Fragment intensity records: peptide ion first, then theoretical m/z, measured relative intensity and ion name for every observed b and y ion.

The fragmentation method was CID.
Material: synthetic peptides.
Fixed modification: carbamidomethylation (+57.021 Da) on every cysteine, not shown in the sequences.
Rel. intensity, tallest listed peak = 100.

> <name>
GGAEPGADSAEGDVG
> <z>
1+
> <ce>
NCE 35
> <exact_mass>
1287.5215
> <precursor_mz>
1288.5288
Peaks
540.241(1%) <b7>
634.268(1%) <y7>
655.268(5%) <b8>
742.300(3%) <b9>
813.337(8%) <b10>
942.380(18%) <b11>
974.406(100%) <y11>
999.401(4%) <b12>
1103.449(7%) <y12>
1114.428(31%) <b13>
1174.486(2%) <y13>
1213.497(81%) <b14>
$$$$

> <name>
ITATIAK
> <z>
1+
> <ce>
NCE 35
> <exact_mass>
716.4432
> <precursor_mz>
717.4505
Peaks
215.139(17%) <b2>
218.150(17%) <y2>
286.176(22%) <b3>
331.234(61%) <y3>
387.224(100%) <b4>
432.282(56%) <y4>
500.308(61%) <b5>
503.319(71%) <y5>
571.345(41%) <b6>
604.366(32%) <y6>
$$$$

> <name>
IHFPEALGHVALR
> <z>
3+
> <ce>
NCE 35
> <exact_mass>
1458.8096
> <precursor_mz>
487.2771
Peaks
175.119(1%) <y1>
251.150(34%) <b2>
298.187(5%) <y5++>
326.698(4%) <y6++>
359.240(7%) <y3>
383.240(2%) <y7++>
398.219(21%) <b3>
418.759(8%) <y8++>
458.309(8%) <y4>
501.761(3%) <b9++>
531.806(33%) <y10++>
551.296(4%) <b10++>
586.814(1%) <b11++>
595.367(3%) <y5>
605.341(100%) <y11++>
624.314(2%) <b5>
652.389(10%) <y6>
673.870(3%) <y12++>
695.351(2%) <b6>
765.473(3%) <y7>
808.435(1%) <b7>
836.510(3%) <y8>
865.457(2%) <b8>
965.553(1%) <y9>
$$$$

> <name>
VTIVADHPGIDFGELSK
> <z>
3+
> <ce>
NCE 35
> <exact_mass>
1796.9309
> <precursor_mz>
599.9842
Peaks
201.123(5%) <b2>
314.207(2%) <b3>
413.276(3%) <b4>
484.313(1%) <b5>
531.777(8%) <y10++>
533.293(21%) <y5>
657.820(10%) <y12++>
680.361(2%) <y6>
693.338(18%) <y13++>
736.399(1%) <b7>
742.873(59%) <y14++>
795.388(1%) <y7>
799.415(100%) <y15++>
849.938(13%) <y16++>
1062.547(1%) <y10>
$$$$

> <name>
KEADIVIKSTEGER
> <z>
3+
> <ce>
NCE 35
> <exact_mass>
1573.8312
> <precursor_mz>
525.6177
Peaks
175.119(5%) <y1>
222.608(1%) <b4++>
258.145(2%) <b2>
304.162(1%) <y2>
328.684(1%) <b6++>
329.182(2%) <b3>
339.656(4%) <y6++>
361.183(16%) <y3>
385.226(1%) <b7++>
403.704(23%) <y7++>
444.209(12%) <b4>
449.274(1%) <b8++>
460.246(17%) <y8++>
490.226(17%) <y4>
492.790(8%) <b9++>
509.780(5%) <y9++>
543.314(2%) <b10++>
557.293(9%) <b5>
566.322(31%) <y10++>
591.273(23%) <y5>
607.835(3%) <b11++>
623.836(7%) <y11++>
656.361(22%) <b6>
659.354(69%) <y12++>
678.305(100%) <y6>
700.867(4%) <b13++>
723.875(97%) <y13++>
769.445(34%) <b7>
806.400(26%) <y7>
897.540(5%) <b8>
919.484(10%) <y8>
1018.553(3%) <y9>
$$$$

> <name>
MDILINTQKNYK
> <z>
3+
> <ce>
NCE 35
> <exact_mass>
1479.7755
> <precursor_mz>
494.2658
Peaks
247.075(14%) <b2>
360.159(7%) <b3>
391.214(1%) <y6++>
448.235(5%) <y7++>
473.243(3%) <b4>
504.777(17%) <y8++>
561.319(30%) <y9++>
617.861(91%) <y10++>
675.375(100%) <y11++>
680.373(2%) <y5>
$$$$

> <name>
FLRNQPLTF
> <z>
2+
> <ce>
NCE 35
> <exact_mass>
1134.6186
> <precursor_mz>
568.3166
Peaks
166.086(2%) <y1>
261.160(2%) <b2>
267.134(31%) <y2>
378.711(3%) <b6++>
417.261(3%) <b3>
435.253(10%) <b7++>
477.271(100%) <y4>
485.777(92%) <b8++>
494.782(3%) <y8++>
531.304(2%) <b4>
659.362(44%) <b5>
719.372(2%) <y6>
756.415(1%) <b6>
869.499(48%) <b7>
875.473(7%) <y7>
970.547(6%) <b8>
$$$$

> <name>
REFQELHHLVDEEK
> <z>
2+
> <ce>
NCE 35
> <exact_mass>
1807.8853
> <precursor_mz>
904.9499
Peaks
276.155(3%) <y2>
286.151(2%) <b2>
405.198(16%) <y3>
433.219(3%) <b3>
435.222(2%) <y7++>
470.735(2%) <b7++>
520.225(27%) <y4>
539.265(22%) <b8++>
561.278(8%) <b4>
595.807(30%) <b9++>
619.293(29%) <y5>
624.815(2%) <y10++>
645.341(26%) <b10++>
690.321(38%) <b5>
702.855(49%) <b11++>
732.377(43%) <y6>
762.378(3%) <y12++>
767.376(70%) <b12++>
803.405(35%) <b6>
826.899(2%) <y13++>
831.897(100%) <b13++>
869.436(70%) <y7>
940.464(100%) <b7>
1006.495(25%) <y8>
1077.522(58%) <b8>
1119.579(17%) <y9>
1190.607(37%) <b9>
1248.622(4%) <y10>
1289.675(45%) <b10>
1376.680(1%) <y11>
1404.702(54%) <b11>
1523.749(4%) <y12>
1533.745(7%) <b12>
1652.792(3%) <y13>
$$$$

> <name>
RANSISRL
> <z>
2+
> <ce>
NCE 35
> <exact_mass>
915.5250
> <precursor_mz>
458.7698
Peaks
228.146(3%) <b2>
244.663(3%) <y4++>
271.656(9%) <b5++>
288.203(2%) <y2>
315.172(2%) <b6++>
342.188(3%) <b3>
375.235(3%) <y3>
380.719(1%) <y7++>
393.222(100%) <b7++>
429.220(21%) <b4>
488.319(3%) <y4>
542.305(24%) <b5>
575.351(4%) <y5>
629.337(15%) <b6>
689.394(7%) <y6>
760.431(12%) <y7>
$$$$